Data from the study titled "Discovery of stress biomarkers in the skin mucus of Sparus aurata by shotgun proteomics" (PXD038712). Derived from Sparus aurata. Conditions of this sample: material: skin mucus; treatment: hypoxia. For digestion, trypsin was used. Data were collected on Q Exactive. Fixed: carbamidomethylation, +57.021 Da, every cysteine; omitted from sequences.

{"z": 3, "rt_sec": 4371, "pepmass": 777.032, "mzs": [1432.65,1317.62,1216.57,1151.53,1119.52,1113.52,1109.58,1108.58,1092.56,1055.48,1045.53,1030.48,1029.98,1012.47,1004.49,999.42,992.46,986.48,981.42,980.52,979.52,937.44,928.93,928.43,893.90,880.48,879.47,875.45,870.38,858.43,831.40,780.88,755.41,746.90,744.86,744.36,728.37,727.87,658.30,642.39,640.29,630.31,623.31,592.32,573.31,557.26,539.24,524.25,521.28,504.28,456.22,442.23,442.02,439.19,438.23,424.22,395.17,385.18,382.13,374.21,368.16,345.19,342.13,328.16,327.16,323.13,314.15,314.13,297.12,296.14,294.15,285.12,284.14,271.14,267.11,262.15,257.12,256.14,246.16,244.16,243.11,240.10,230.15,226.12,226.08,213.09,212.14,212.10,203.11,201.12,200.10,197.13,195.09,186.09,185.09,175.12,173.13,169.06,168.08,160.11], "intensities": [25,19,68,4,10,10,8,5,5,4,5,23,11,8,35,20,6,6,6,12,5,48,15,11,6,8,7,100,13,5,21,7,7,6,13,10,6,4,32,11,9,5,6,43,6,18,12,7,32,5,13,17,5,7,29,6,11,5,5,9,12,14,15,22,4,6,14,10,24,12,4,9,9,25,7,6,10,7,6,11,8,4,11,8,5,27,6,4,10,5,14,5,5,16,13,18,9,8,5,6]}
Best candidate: AAQGQPDTKDTPDEPWAFQAR
Confidence: very strong
Lower-ranked matches: none found
Modifications: none | Calculated monoisotopic mass: 2328.0771 Da | Protein match: Staphylococcal nuclease domain-containing protein (SND1, A0A671Z3A8) | Protein positions: 62-82 | Protein's organism: Sparus aurata | Observed mass: 2328.074 Da | Order not fixed by the main ion series: A1-Q3, P6-D7, P15-W16
Marked peaks: y7 = 875.45, y10 = 1216.57, y16++ = 937.44, y5 = 592.32, y8 = 1004.49, internal PDTKDT = 658.30, y4 = 521.28, y7++ = 438.23, internal PD = 213.09, y12 = 1432.65, b3 = 271.14, y18++ M+1 = 1030.48, b4 = 328.16, y14++ = 831.40, y11 = 1317.62, internal PDTKD = 557.26, y1 = 175.12, internal PDTK = 442.23, internal QG = 186.09, y16-H2O++ M+1 = 928.93, internal PDE = 342.13, internal AQ = 200.10, internal QGQ = 314.15, b5 = 456.22, internal PD-CO = 185.09, y18++ = 1029.98, internal TK = 230.15, y16-H2O++ = 928.43, internal PDT = 314.13, b11 = 1113.52, y9 = 1119.52, internal AQG = 257.12, internal PW = 284.14, y3 = 374.21, b10 = 1012.47, internal QP = 226.12, internal PW-CO = 256.14, b5-NH3 = 439.19, y13++ = 780.88, y8-H2O = 986.48, y2 = 246.16, y17-H2O++ = 992.46, internal TK-H2O = 212.14, y7-NH3 = 858.43, internal AQGQ = 385.18